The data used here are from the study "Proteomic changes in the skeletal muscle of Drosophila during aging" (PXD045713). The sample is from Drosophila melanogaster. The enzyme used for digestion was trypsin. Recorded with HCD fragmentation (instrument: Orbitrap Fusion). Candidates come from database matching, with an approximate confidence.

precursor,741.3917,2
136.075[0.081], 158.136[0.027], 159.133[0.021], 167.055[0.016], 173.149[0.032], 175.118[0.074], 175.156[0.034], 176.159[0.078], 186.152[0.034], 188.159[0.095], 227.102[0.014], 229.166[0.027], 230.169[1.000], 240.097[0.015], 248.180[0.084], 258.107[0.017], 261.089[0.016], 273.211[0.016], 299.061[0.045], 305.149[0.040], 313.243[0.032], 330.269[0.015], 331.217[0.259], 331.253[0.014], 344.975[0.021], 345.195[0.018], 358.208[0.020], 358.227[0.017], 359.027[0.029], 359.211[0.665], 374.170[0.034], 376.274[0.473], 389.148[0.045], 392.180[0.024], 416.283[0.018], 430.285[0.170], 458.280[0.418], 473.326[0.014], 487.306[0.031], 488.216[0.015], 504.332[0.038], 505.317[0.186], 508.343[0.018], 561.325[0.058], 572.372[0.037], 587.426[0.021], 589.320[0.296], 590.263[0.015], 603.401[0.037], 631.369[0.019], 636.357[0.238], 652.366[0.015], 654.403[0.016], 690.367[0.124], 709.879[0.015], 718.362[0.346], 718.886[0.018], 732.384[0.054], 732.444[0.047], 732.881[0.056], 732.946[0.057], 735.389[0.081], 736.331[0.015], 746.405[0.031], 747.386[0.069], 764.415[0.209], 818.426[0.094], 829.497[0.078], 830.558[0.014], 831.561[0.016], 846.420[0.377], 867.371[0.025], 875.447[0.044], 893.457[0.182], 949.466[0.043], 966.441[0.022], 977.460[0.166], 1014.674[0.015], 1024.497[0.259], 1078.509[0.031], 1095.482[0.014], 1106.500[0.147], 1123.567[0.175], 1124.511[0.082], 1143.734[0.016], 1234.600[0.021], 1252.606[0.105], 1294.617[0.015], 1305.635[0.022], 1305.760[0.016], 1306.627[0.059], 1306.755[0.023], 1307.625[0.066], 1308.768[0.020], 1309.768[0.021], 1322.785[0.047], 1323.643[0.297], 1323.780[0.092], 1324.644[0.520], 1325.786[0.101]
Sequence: [+229.1629]-EVMEQMEK[+229.1629]
Reliability: very high, 99%
Formula: C57[13C]8H110N12[15N]2O20S2
Bond coverage: 7 of 7
Neutral mass: 1480.769 Da
Order not shown by the fragments: none
Labelled peaks: 230.169 (tag ion) | 240.097 (int EQ-H2O) | 258.107 (int EQ) | 261.089 (int ME) | 331.217 (a1) | 359.211 (b1) | 376.274 (y1) | 389.148 (int MEQ) | 430.285 (a2) | 458.280 (b2) | 487.306 (y2-H2O) | 488.216 (int VMEQ) | 505.317 (y2) | 561.325 (a3) | 589.320 (b3) | 636.357 (y3) | 690.367 (a4) | 718.362 (b4) | 732.384 (precursor-H2O²⁺) | 732.881 (precursor-NH3²⁺) | 746.405 (y4-H2O) | 747.386 (y4-NH3) | 764.415 (y4) | 818.426 (a5) | 846.420 (b5) | 875.447 (y5-H2O) | 893.457 (y5) | 949.466 (a6) | 977.460 (b6) | 1024.497 (y6) | 1078.509 (a7) | 1106.500 (b7) | 1123.567 (y7)